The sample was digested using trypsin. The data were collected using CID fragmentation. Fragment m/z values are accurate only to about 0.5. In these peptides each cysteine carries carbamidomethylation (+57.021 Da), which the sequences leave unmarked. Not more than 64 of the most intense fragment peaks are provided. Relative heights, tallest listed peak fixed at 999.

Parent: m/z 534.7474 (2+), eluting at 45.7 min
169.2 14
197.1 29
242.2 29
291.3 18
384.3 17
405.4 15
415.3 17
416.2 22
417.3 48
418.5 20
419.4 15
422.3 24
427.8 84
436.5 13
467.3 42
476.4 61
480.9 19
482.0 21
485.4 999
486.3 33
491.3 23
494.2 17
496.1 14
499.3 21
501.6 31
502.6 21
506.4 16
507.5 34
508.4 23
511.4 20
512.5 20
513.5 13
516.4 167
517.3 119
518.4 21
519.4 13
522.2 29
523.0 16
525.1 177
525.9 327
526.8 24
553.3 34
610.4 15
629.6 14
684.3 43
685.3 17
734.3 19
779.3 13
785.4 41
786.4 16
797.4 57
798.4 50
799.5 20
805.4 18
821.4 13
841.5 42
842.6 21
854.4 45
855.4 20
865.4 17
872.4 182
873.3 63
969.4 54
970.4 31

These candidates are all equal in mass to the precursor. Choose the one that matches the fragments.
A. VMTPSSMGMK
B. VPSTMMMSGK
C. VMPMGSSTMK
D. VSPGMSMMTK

Answer B: VPSTMMMSGK.

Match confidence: 99%
Peaks accounted for: {"b2": 197.1, "y4": 422.3, "y8-H2O^2+": 427.8, "y9^2+": 485.4, "b5": 516.4, "parent-H2O^2+": 525.9, "y5": 553.3, "y6": 684.3, "y6 13C": 685.3, "y7": 785.4, "y7 13C": 786.4, "y8-H2O": 854.4, "y8": 872.4, "y8 13C": 873.3, "y9": 969.4, "y9 13C": 970.4}